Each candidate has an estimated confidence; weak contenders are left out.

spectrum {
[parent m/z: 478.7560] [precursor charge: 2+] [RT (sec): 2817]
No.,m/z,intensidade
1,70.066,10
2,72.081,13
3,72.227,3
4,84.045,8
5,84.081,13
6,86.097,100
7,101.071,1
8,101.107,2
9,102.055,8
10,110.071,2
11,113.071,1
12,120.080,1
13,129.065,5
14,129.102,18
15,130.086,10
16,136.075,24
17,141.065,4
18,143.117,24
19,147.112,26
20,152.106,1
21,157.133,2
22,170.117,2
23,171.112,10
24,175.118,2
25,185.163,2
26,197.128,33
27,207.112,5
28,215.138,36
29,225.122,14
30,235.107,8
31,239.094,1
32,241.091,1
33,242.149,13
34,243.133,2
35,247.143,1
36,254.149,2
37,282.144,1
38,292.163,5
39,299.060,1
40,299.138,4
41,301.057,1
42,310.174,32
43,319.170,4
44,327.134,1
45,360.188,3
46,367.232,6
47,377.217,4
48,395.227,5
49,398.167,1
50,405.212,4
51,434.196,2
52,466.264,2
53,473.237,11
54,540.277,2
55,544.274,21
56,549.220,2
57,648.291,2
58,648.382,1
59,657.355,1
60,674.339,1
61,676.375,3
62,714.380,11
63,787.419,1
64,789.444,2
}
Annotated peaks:
147.112,y1
310.174,y2
473.237,y3
544.274,y4
657.355,y5
714.380,y6
243.133,b2
129.102,y1-H2O
130.086,y1-NH3
292.163,y2-H2O
225.122,b2-H2O
282.144,b3-H2O
395.227,b4-H2O
466.264,b5-H2O
102.055,a1
215.138,a2
143.117,LG-CO internal
171.112,LG internal
207.112,AY-CO internal
235.107,AY internal
242.149,GLA internal
299.138,YY-CO internal
327.134,YY internal
398.167,AYY internal
405.212,GLAY internal
84.045,immonium E-H2O
84.081,immonium K-NH3
86.097,immonium L/I
101.107,immonium K
136.075,immonium Y
Possible sequences:
1. ELGLAYYK (very strong)
Mods: none; Formula: C46H69N9O13; Calculated monoisotopic mass: 955.5015 Da; Matched intensity: 77%; Backbone bonds with an ion: 6 of 7; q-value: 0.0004; Protein: Peptidase M48 domain-containing protein (NITMOv2_1069, A0A0K2G986); Protein positions: 376-383; Taxon: Nitrospira moscoviensis; Measured neutral mass: 955.497 Da; Residues whose order the peaks leave open: E1-L2

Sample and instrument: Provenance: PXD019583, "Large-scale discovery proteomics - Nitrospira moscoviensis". Taxon: Nitrospira moscoviensis. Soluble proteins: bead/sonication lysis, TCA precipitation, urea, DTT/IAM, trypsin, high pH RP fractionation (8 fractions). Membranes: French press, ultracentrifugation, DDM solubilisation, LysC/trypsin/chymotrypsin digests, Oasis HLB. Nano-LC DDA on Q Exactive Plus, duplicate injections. Sample conditions: run type: fraction series; strain: M-1; genome: NZ_CP011801.1; material: cells; medium: NOB mineral salts medium with nitrite; setting: membrane bioreactor, steady state; extract: soluble protein fraction, high pH reversed-phase fractionated; fraction: high pH fraction 3. Digested with trypsin.